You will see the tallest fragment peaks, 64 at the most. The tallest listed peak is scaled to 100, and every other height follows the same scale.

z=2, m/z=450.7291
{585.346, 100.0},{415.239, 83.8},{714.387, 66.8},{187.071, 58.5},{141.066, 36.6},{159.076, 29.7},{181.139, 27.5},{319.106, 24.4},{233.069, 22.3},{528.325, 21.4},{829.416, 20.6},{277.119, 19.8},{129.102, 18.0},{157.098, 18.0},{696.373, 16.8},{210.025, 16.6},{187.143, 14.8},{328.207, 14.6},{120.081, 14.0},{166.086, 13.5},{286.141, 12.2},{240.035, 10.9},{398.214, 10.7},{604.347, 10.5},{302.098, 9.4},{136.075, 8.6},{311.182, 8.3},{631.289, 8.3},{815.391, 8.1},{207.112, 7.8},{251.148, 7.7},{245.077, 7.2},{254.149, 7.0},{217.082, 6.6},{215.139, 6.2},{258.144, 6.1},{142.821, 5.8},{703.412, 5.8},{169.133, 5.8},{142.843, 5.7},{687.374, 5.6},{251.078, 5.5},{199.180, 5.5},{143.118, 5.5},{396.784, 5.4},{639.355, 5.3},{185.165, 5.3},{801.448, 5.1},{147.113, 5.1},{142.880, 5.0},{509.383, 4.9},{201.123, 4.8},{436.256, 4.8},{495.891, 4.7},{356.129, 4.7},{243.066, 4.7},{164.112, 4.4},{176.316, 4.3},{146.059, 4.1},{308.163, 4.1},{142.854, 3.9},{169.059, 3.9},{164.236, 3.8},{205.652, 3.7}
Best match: ADEGISFR[Label:13C(6)] 99%
PTMs: a heavy SILAC label on R8
Calculated mass: 899.4444 Da
Cleavages seen: 7 of 7
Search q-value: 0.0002
Source protein: Peroxiredoxin-1 (PRDX1, Q06830)
Position in protein: 121-128
Order not shown by the fragments: none
Peak assignments:
immonium F	120.081
a2	159.076
y1-NH3	164.112
b2-H2O	169.059
y1	181.139
b2	187.071
IS internal	201.123
DE-CO internal	217.082
DE internal	245.077
GIS internal	258.144
DEG internal	302.098
y2-NH3	311.182
y2	328.207
y3-NH3	398.214
y3	415.239
y4	528.325
y5	585.346
y6-H2O	696.373
y6	714.387
y7	829.416

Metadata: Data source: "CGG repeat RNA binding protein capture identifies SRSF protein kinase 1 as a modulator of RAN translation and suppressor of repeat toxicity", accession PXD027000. organism=Homo sapiens. Sample details: strain: HEK293T; material: cells; extract: FLAG pull-down of PP7-tagged RNA. Digestion was done with trypsin. MS2 spectra: HCD, acquired on Orbitrap Fusion.